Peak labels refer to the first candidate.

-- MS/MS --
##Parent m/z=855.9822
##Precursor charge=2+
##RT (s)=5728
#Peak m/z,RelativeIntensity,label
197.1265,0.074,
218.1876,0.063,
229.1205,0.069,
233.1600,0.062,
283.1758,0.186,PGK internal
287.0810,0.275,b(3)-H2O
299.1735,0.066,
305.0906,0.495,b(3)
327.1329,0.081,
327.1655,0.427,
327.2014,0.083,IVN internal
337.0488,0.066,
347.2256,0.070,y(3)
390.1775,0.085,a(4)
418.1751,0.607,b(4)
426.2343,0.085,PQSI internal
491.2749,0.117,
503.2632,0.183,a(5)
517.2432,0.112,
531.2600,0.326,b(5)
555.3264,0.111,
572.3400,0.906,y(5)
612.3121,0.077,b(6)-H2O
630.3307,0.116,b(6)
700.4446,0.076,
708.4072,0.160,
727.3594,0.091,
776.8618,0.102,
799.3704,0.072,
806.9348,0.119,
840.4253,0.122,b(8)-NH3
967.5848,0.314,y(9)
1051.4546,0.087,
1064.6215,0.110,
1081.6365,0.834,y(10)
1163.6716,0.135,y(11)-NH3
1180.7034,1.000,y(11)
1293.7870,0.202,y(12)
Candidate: GSC[+57.0215]LIVNLPGKPQSIK, probability 99%
Modified residues: carbamidomethylation on C3
Calculated mass: 1709.9498 Da
Explained intensity: 75%
Bonds covered: 7 of 15
Protein: Molybdopterin adenylyltransferase (mog, O66472)
Residues: 127-142
Measured neutral mass: 1709.950 Da
Order taken from the database: G1-C3, L8-K11, P12-Q13, S14-K16

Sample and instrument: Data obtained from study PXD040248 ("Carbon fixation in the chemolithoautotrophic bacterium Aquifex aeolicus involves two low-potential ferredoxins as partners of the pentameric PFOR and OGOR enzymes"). Sampled organism(s): Aquifex aeolicus. Experimental condition: strain: VF5; material: cells; medium: SME mineral medium with thiosulfate under H2/CO2; time: late exponential phase; extract: total protein extract (5% SDS), S-Trap digestion. The peptides result from digestion with trypsin. Instrument: Q Exactive (fragmentation by HCD).